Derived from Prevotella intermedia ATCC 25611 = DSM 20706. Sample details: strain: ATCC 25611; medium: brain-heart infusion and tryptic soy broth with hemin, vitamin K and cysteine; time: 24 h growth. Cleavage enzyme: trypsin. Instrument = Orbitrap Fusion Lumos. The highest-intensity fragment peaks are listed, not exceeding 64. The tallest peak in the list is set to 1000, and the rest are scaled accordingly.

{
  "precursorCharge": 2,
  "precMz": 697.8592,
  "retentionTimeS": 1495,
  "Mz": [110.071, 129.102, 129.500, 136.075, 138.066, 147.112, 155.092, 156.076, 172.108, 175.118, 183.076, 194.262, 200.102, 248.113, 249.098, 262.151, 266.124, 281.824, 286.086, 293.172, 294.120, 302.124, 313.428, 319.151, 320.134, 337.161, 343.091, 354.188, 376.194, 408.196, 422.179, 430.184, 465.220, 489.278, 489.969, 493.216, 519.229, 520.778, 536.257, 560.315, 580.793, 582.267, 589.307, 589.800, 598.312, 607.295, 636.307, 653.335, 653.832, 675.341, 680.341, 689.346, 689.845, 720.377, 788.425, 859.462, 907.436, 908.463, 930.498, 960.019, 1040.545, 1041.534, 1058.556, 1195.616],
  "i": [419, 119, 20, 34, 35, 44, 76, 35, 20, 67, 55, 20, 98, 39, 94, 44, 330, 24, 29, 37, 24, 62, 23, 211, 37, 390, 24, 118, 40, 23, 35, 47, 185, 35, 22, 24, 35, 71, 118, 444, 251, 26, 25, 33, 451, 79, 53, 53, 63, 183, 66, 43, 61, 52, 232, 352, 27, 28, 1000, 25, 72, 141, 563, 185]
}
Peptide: AQHQAALDALNSR (confidence 0.99)
Calculated mass: 1393.7062 Da | Precursor mass error: -1.7 ppm | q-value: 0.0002 | Cleavage: one end was not made by the enzyme | Order not shown by the fragments: A1-Q2
Explained peaks:
mz,ion
110.071,imm(H)
172.108,a_2+
175.118,y_1+
183.076,b_2-NH3+
200.102,b_2+
262.151,y_2+
266.124,QH internal
319.151,b_3-H2O+
320.134,b_3-NH3+
337.161,b_3+
376.194,y_3+
408.196,HQAA internal
465.220,b_4+
489.278,y_4+
519.229,b_5-NH3+
520.778,y_10-H2O++
536.257,b_5+
560.315,y_5+
589.307,y_11-H2O++
589.800,y_11-NH3++
598.312,y_11++
607.295,b_6+
653.335,y_12-H2O++
653.832,y_12-NH3++
675.341,y_6+
689.346,p-NH3++
689.845,p-NH3++ iso1
720.377,b_7+
788.425,y_7+
859.462,y_8+
930.498,y_9+
1040.545,y_10-H2O+
1041.534,y_10-NH3+
1058.556,y_10+
1195.616,y_11+